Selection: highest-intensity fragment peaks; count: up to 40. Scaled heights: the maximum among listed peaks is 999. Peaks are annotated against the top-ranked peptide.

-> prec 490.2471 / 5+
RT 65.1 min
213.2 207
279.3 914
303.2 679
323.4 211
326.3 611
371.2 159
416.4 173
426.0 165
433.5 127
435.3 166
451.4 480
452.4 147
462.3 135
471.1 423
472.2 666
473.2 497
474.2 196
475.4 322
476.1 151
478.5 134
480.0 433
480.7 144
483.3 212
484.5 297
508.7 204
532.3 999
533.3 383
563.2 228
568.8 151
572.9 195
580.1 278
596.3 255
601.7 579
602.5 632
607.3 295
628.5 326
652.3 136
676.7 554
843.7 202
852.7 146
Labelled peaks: y4 475.4 | y5 +G 532.3 | y6++ +L 323.4 | y10++ 508.7 | y11++ +Q 572.9 | y16+++ 563.2 | b12++ 652.3 | b16++ 852.7 | y5 M+1 533.3
Rank 1: N[Deamidated]GFIQSLKDDPSQSANVLGEAQK, probability 0.70

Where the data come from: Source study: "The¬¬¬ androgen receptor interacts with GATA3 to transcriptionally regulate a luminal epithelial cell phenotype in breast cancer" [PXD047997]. Sample organism: Homo sapiens. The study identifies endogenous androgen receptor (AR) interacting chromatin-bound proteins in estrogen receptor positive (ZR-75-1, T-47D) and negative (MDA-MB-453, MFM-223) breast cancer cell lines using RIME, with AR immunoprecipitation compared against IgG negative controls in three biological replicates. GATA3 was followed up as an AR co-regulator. The sample: material: breast cancer cell line chromatin; extract: chromatin immunoprecipitation (RIME). Proteins were cut into peptides with trypsin. Fragmentation: CID; instrument: LTQ Orbitrap Velos. Fragments were measured at unit resolution, so match them within 0.5 m/z.